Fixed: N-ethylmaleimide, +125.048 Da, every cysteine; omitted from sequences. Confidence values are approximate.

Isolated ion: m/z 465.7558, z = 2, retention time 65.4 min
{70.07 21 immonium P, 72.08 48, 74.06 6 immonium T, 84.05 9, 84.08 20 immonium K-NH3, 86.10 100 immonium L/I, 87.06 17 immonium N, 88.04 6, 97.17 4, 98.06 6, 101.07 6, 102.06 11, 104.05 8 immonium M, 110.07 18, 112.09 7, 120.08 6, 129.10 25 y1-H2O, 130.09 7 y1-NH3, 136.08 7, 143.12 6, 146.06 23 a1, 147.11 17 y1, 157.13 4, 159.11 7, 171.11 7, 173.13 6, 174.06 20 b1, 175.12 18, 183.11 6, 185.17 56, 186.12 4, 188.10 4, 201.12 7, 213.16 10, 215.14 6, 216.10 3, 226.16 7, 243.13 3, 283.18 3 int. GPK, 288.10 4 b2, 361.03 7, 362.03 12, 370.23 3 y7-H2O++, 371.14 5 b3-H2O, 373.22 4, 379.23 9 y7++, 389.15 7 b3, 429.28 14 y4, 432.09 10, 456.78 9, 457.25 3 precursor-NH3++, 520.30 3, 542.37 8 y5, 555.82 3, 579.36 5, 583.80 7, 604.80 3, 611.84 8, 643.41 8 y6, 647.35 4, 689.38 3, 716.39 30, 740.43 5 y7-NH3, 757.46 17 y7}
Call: (+42.01)-MNTLGPKK
Confidence: 99%
Chemical formula: C40H71N11O12S; Precursor mass error: -3.6 ppm; Cleavages seen: 5 of 7; Source protein: Brahma associated protein 155 kDa (mor, Q9VF03); Residues: 1-8; Taxon: Drosophila melanogaster; Precursor neutral mass: 929.497 Da; Residues whose order the peaks leave open: G5-K7

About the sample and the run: Species sampled: Drosophila melanogaster. Conditions of this sample: strain: S2R+; material: cells; genotype: control knockdown (lacZ dsRNA). The protein sample was treated with trypsin for digestion. The instrument was Q Exactive Plus, and the fragmentation method was HCD.